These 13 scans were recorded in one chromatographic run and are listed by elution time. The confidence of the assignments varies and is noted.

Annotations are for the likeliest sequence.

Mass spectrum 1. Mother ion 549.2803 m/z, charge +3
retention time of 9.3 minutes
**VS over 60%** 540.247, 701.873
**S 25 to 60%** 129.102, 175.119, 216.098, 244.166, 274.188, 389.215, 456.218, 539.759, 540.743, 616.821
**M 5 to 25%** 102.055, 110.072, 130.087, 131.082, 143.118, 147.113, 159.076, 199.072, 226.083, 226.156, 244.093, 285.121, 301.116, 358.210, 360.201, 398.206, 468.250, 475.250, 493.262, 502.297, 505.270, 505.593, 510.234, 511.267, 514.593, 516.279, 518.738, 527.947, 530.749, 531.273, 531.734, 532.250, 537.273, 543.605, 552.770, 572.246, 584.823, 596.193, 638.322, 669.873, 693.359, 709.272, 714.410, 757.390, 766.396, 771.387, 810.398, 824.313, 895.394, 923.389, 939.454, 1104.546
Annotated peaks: 147.11 y1, 244.17 y2, 358.21 y3, 714.41 y6, 1104.55 y9, 552.77 y9++, 616.82 y10++, 701.87 y12++, 468.25 y12+++, 766.40 y13++, 511.27 y13+++, 244.09 b2, 301.12 b3, 129.10 y1-H2O, 130.09 y1-NH3, 226.16 y2-H2O, 584.82 y10-CH4SO++, 669.87 y12-CH4SO++, 693.36 y12-NH3++, 757.39 y13-H2O++, 226.08 b2-H2O, 638.32 b6-H2O, 216.10 a2, 527.95 precursor-CH4SO+++, 543.61 precursor-NH3+++, 102.06 Imm-E
Peptide call: NEGIKNM[Oxidation]EDKLNPK (confident, 99%)
Protein match: 5,10-methenyltetrahydromethanopterin hydrogenase (hmd, Q6M0Z1); Species: Methanococcus maripaludis; Observed mass: 1644.819 Da

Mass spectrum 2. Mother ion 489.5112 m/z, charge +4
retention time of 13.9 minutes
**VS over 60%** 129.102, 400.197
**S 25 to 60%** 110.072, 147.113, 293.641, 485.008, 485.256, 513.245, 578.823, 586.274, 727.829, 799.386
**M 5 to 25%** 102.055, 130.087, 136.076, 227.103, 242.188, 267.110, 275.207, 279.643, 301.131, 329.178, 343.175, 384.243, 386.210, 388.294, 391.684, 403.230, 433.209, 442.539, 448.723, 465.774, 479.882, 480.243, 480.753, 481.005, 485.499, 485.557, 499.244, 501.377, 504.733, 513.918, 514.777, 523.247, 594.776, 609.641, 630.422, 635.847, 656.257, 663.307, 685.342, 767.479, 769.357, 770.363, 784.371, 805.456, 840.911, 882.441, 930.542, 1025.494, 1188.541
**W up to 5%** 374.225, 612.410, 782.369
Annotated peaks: 147.11 y1, 275.21 y2, 388.29 y3, 501.38 y4, 630.42 y5, 767.48 y6, 384.24 y6++, 930.54 y7, 465.77 y7++, 578.82 y9++, 635.85 y10++, 586.27 b4, 293.64 b4++, 685.34 b5, 343.18 b5++, 799.39 b6, 400.20 b6++, 448.72 b7++, 513.25 b8++, 1188.54 b9, 594.78 b9++, 663.31 b10++, 442.54 b10+++, 727.83 b11++, 485.56 b11+++, 784.37 b12++, 523.25 b12+++, 840.91 b13++, 129.10 y1-H2O, 130.09 y1-NH3, 612.41 y5-H2O, 391.68 b6-NH3++, 504.73 b8-NH3++, 485.01 precursor-H2O++++, 485.26 precursor-NH3++++, 227.10 internal PE, 242.19 internal LK, 267.11 internal HE, 301.13 internal YH, 769.36 internal PEYHEI, 102.06 Imm-E, 110.07 Imm-H, 136.08 Imm-Y
Peptide call: HRYEVNPEYHEILKK (confident, 99%)
Protein match: CTP synthase (pyrG, Q6LYU4); Species: Methanococcus maripaludis; Observed mass: 1954.016 Da

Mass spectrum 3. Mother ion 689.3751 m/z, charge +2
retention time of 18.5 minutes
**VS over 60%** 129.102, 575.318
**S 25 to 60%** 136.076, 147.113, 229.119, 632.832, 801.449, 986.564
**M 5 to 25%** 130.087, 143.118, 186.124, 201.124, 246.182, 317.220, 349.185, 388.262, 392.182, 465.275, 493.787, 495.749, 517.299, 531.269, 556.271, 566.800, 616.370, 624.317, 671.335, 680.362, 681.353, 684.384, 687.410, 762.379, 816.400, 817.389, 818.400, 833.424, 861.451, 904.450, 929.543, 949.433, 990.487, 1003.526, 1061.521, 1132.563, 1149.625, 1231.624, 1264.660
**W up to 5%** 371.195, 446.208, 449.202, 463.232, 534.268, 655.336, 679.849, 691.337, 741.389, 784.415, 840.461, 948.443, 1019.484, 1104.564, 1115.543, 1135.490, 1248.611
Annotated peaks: 147.11 y1, 246.18 y2, 317.22 y3, 517.30 y5, 616.37 y6, 687.41 y7, 801.45 y8, 929.54 y9, 465.28 y9++, 986.56 y10, 493.79 y10++, 1149.63 y11, 575.32 y11++, 1264.66 y12, 632.83 y12++, 229.12 b2, 392.18 b3, 449.20 b4, 691.34 b6, 762.38 b7, 861.45 b8, 990.49 b9, 495.75 b9++, 1061.52 b10, 531.27 b10++, 1132.56 b11, 1231.62 b12, 129.10 y1-H2O, 130.09 y1-NH3, 784.42 y8-NH3, 566.80 y11-NH3++, 624.32 y12-NH3++, 1115.54 b11-NH3, 201.12 a2, 1104.56 a11, 680.36 precursor-H2O++, 186.12 internal GK, 349.19 internal YGK, 371.20 internal AVEA, 463.23 internal YGKN, 136.08 Imm-Y
Peptide call: IDYGKNAVEAAVK (confident, 99%)
Protein match: 6,7-dimethyl-8-ribityllumazine synthase (ribH, P61730); Species: Methanococcus maripaludis; Observed mass: 1376.736 Da

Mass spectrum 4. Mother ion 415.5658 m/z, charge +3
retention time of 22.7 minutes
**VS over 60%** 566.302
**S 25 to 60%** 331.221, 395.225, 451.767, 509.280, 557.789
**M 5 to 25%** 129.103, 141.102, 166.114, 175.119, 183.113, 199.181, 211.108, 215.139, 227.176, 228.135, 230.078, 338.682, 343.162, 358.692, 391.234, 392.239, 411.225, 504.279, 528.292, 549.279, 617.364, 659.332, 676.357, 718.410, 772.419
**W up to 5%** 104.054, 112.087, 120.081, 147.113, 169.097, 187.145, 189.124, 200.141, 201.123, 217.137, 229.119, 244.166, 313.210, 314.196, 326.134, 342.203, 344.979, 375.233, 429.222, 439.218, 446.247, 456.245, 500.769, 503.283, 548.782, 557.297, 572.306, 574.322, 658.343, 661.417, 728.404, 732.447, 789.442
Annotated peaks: 175.12 y1, 331.22 y2, 166.11 y2++, 446.25 y3, 676.36 y5, 338.68 y5++, 789.44 y6, 395.23 y6++, 451.77 y7++, 509.28 y8++, 566.30 y9++, 228.14 b2, 343.16 b3, 456.25 b4, 313.21 y2-H2O, 314.20 y2-NH3, 429.22 y3-NH3, 528.29 y4-NH3, 658.34 y5-H2O, 659.33 y5-NH3, 772.42 y6-NH3, 500.77 y8-NH3++, 557.30 y9-H2O++, 557.79 y9-NH3++, 211.11 b2-NH3, 326.13 b3-NH3, 439.22 b4-NH3, 200.14 a2, 199.18 internal LI-CO, 201.12 internal DL-CO, 227.18 internal LI, 229.12 internal DL, 230.08 internal ND, 342.20 internal DLI, 104.05 Imm-M, 112.09 Imm-R-NH3
Peptide call: LNDLIMVDRR (confident, 99%)
Protein match: Putative transricptional regulator (MMP1100, Q6LY91); Species: Methanococcus maripaludis; Observed mass: 1243.676 Da

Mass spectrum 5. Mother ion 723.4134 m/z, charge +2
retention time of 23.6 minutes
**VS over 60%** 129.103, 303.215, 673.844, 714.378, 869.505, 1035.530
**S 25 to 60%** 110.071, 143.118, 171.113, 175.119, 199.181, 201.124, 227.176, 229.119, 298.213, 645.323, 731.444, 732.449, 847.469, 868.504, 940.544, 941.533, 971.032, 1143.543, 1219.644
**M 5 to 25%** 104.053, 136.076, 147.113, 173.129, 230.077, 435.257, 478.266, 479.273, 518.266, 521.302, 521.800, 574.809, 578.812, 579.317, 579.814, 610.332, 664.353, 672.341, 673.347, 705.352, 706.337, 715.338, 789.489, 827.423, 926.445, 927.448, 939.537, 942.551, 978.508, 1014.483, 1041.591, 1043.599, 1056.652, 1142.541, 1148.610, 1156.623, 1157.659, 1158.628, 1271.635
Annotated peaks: 175.12 y1, 847.47 y8, 978.51 y9, 1035.53 y10, 518.27 y10++, 1148.61 y11, 574.81 y11++, 1219.64 y12, 610.33 y12++, 227.18 b2, 298.21 b3, 199.18 a2, 104.05 Imm-M
Peptide call: IIAIGMGESGKLTR (fairly confident, 90%)
Protein match: 3-dehydroquinate dehydratase (aroD, Q6LXF7); Species: Methanococcus maripaludis; Observed mass: 1444.812 Da

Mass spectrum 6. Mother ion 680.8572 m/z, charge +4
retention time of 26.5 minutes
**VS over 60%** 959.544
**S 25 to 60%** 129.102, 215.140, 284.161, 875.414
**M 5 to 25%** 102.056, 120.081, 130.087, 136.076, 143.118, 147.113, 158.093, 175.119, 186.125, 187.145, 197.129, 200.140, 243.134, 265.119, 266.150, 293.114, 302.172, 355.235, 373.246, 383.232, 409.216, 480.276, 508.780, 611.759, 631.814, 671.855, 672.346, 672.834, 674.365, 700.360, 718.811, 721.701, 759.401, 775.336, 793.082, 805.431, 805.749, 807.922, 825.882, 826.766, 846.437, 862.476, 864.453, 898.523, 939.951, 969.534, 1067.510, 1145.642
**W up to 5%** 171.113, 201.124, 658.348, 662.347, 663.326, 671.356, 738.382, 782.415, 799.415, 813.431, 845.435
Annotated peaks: 147.11 y1, 898.52 y8, 807.92 y15++, 721.70 y19+++, 759.40 y20+++, 793.08 y21+++, 826.77 y22+++, 864.45 y23+++, 243.13 b2, 631.81 b11++, 1067.51 b19++, 129.10 y1-H2O, 130.09 y1-NH3, 799.42 y15-NH3++, 658.35 b12-H2O++, 845.44 b15-H2O++, 102.06 a1, 215.14 a2, 136.08 Imm-Y
Peptide call: EITTIYRNDGVAM[Oxidation]RADPDVIEVVK (fairly confident, 90%)
Protein match: Methyl-coenzyme M reductase subunit gamma (mcrG, Q6LWZ6); Species: Methanococcus maripaludis; Observed mass: 2719.400 Da

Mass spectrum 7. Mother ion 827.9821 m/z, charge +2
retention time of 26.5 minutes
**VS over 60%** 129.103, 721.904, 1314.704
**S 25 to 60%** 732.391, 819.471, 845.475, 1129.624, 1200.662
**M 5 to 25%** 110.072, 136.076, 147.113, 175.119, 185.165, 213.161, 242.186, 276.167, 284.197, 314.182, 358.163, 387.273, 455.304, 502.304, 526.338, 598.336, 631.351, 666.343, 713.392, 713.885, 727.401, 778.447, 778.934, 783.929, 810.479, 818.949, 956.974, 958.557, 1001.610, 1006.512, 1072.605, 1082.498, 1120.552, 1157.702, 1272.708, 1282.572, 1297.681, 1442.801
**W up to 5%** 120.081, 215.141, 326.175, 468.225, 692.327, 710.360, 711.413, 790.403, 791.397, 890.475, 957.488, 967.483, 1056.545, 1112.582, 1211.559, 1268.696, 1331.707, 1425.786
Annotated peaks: 175.12 y1, 387.27 y3, 502.30 y4, 732.39 y6, 845.48 y7, 958.56 y8, 1072.61 y9, 1129.62 y10, 1200.66 y11, 1314.70 y12, 1442.80 y13, 721.90 y13++, 778.45 y14++, 213.16 b2, 455.30 b4, 526.34 b5, 810.48 b8, 1268.70 b12, 1297.68 y12-NH3, 1425.79 y13-NH3, 713.39 y13-NH3++, 185.17 a2, 819.47 precursor-NH3++, 215.14 internal IT, 242.19 internal IK, 314.18 internal KNA
Peptide call: VIKNAGNIITEDVIR (confident, 99%)
Protein match: Carbonic anhydrase (MMP1299, Q6LXQ0); Species: Methanococcus maripaludis; Observed mass: 1653.950 Da

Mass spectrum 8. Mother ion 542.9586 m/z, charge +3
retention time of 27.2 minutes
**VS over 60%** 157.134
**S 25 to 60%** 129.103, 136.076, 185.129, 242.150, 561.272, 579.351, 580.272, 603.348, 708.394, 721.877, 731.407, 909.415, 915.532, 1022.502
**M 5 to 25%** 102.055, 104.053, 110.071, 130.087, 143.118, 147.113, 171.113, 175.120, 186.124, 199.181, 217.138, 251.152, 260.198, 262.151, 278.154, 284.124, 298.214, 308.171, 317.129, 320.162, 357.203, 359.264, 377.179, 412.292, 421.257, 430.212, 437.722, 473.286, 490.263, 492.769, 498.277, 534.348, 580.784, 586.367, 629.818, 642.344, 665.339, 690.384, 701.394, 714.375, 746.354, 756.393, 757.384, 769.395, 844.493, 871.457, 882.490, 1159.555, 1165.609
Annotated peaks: 147.11 y1, 278.15 y2, 561.27 y5, 746.35 y7, 909.42 y8, 1022.50 y9, 1159.56 y10, 629.82 y11++, 665.34 y12++, 721.88 y13++, 185.13 b2, 298.21 b3, 129.10 y1-H2O, 130.09 y1-NH3, 157.13 a2, 143.12 internal AV-CO, 171.11 internal AV, 251.15 internal HL, 284.12 internal PAD, 308.17 internal AVH, 421.26 internal IAVH, 104.05 Imm-M, 110.07 Imm-H, 136.08 Imm-Y
Peptide call: AIIAVHLYGQPADMK (fairly confident, 90%)
Protein match: DegT/DnrJ/EryC1/StrS aminotransferase (aspB-like1, Q6M0C0); Species: Methanococcus maripaludis; Observed mass: 1625.854 Da

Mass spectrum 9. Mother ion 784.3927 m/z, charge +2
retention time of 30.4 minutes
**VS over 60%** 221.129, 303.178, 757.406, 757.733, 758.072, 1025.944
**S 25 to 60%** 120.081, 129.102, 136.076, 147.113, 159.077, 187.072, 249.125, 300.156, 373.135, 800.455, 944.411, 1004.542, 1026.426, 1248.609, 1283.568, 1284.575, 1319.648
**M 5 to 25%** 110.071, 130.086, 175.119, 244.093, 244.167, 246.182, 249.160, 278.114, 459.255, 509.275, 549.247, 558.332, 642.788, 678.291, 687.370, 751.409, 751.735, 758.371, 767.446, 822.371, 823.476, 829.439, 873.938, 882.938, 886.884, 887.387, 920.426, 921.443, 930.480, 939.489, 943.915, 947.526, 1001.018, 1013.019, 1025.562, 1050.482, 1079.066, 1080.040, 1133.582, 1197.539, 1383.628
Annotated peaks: 147.11 y1, 244.17 y2, 459.26 y4, 558.33 y5, 687.37 y6, 800.46 y7, 947.53 y8, 1004.54 y9, 1133.58 y10, 1248.61 y11, 1319.65 y12, 249.13 b2, 129.10 y1-H2O, 130.09 y1-NH3, 221.13 a2, 373.14 internal ADEG, 120.08 Imm-F
Peptide call: TFADEGFIEVNTPK (confident, 99%)
Protein match: Aspartate--tRNA(Asp/Asn) ligase (aspS, Q6LWU0); Species: Methanococcus maripaludis; Observed mass: 1566.771 Da
Likely also present: DAIYNEEMVSFENKEMDQR (3+, m/z 783.35): 175.12 y1, 187.07 b2, 300.16 b3, 303.18 y2, 549.25 y4, 678.29 y5, 920.43 y7, 1283.57 y10

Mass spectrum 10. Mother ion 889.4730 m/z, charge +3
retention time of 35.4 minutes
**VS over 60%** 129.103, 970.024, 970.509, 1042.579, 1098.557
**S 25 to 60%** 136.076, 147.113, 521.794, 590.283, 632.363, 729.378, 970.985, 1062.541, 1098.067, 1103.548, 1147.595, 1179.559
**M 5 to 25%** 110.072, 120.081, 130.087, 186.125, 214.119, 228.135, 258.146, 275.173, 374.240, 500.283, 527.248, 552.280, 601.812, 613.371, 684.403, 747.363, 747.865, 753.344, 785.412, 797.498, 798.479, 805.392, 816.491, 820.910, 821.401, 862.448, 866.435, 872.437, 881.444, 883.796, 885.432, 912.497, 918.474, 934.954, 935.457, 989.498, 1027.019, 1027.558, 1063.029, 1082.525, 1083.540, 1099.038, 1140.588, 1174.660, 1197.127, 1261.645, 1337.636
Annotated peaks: 147.11 y1, 632.36 y6, 816.49 y8, 1042.58 y10, 521.79 y10++, 935.46 y18++, 1140.59 y22++, 500.28 b5, 613.37 b6, 684.40 b7, 797.50 b8, 129.10 y1-H2O, 130.09 y1-NH3, 798.48 y8-H2O, 747.36 b15-H2O++, 747.87 b15-NH3++, 883.80 precursor-NH3+++, 527.25 internal PDSNL
Peptide call: SGKNILAIDADPDSNLPEALGVEVTK (fairly confident, 90%)
Protein match: CobQ/CobB/MinD/ParA nucleotide binding domain-containing protein (MMP0982, Q6LYK9); Species: Methanococcus maripaludis; Observed mass: 2665.397 Da

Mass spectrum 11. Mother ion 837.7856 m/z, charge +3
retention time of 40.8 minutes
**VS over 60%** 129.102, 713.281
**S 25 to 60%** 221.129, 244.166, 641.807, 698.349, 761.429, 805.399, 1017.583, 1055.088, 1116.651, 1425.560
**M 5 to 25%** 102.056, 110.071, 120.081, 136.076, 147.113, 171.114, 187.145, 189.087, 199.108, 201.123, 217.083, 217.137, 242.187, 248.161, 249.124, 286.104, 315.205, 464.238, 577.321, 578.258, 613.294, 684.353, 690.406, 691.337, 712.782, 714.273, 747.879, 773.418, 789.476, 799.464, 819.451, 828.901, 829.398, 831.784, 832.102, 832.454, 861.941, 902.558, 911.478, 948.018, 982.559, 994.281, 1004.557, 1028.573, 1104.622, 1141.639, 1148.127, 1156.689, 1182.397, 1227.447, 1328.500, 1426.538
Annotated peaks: 147.11 y1, 248.16 y2, 464.24 y4, 577.32 y5, 690.41 y6, 789.48 y7, 902.56 y8, 1017.58 y9, 1116.65 y10, 948.02 y17++, 1004.56 y18++, 1055.09 y19++, 1104.62 y20++, 1148.13 y21++, 217.08 b2, 773.42 b7, 613.29 b11++, 641.81 b12++, 698.35 b13++, 747.88 b14++, 805.40 b15++, 861.94 b16++, 911.48 b17++, 129.10 y1-H2O, 286.10 b3-H2O, 189.09 a2, 831.78 precursor-H2O+++, 832.10 precursor-NH3+++, 171.11 internal GI, 201.12 internal VT, 102.06 Imm-E, 110.07 Imm-H
Peptide call: DTSVTIRHGEEGIVDLVILSETK (confident, 99%)
Protein match: DNA-directed RNA polymerase subunit beta (rpoB1, Q6LXI9); Species: Methanococcus maripaludis; Observed mass: 2510.335 Da

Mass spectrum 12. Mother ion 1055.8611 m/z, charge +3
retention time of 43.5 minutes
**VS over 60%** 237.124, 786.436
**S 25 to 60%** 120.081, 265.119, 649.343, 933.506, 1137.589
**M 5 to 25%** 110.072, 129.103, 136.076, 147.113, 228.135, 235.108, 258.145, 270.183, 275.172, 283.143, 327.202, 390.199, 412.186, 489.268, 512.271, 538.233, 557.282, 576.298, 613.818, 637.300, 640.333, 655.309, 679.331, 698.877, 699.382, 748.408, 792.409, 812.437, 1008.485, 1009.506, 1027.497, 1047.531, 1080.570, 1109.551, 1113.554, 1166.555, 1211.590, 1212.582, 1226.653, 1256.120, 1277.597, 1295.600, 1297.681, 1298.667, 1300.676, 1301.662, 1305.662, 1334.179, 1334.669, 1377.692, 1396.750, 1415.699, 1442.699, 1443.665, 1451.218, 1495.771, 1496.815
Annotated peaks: 147.11 y1, 275.17 y2, 390.20 y3, 489.27 y4, 576.30 y5, 786.44 y7, 933.51 y8, 1080.57 y9, 1137.59 y10, 1415.70 y12, 1027.50 y18++, 1256.12 y23++, 1305.66 y24++, 1334.18 y25++, 1377.69 y26++, 1451.22 y27++, 265.12 b2, 412.19 b3, 655.31 b6, 129.10 y1-H2O, 258.15 y2-NH3, 1442.70 y27-NH3++, 538.23 b5-H2O, 637.30 b6-H2O, 237.12 a2, 235.11 internal FS, 270.18 internal LGV, 512.27 internal PLSVD, 640.33 internal PLSVDQ, 110.07 Imm-H, 120.08 Imm-F, 136.08 Imm-Y
Peptide call: TYFSGVSTLGVHSLATEDYGFFPLSVDQK (confident, 99%)
Protein match: Translation initiation factor 6 (eif6, Q6M156); Species: Methanococcus maripaludis; Observed mass: 3164.561 Da

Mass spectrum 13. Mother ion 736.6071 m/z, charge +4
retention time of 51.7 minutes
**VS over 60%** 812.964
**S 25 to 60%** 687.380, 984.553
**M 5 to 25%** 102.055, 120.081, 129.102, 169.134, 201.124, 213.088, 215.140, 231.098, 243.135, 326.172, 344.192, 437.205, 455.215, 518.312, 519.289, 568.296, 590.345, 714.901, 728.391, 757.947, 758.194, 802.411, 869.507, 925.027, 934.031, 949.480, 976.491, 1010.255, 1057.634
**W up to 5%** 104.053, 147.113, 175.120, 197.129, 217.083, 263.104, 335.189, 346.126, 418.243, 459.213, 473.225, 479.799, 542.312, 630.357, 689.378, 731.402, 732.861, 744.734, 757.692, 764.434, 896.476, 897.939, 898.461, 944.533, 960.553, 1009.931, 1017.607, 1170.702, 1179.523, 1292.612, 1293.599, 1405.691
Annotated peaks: 175.12 y1, 418.24 y4, 519.29 y5, 687.38 y7, 344.19 y7++, 802.41 y8, 949.48 y9, 217.08 b2, 1179.52 b10, 1292.61 b11, 1405.69 b12, 335.19 y7-H2O++, 102.06 a1, 346.13 internal DTE, 459.21 internal DTEL, 104.05 Imm-M, 120.08 Imm-F
Peptide call: ESDLEEFSKNILMDTELFDPATSGVR (tentative, 45%); else ESDLEEFSKNLLMDTELFDPATSGVR (tentative, 45%)
Observed mass: 2942.399 Da

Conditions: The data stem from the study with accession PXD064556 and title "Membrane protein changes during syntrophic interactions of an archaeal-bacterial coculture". The study covers Nitratidesulfovibrio vulgaris str. Hildenborough and Methanococcus maripaludis S2. The sample: treatment: monoculture; material: whole cells; medium: CCMA medium, anaerobic, 37 °C; time: stationary phase. Digested with trypsin. How were the spectra acquired? On Orbitrap Exploris 480, using HCD.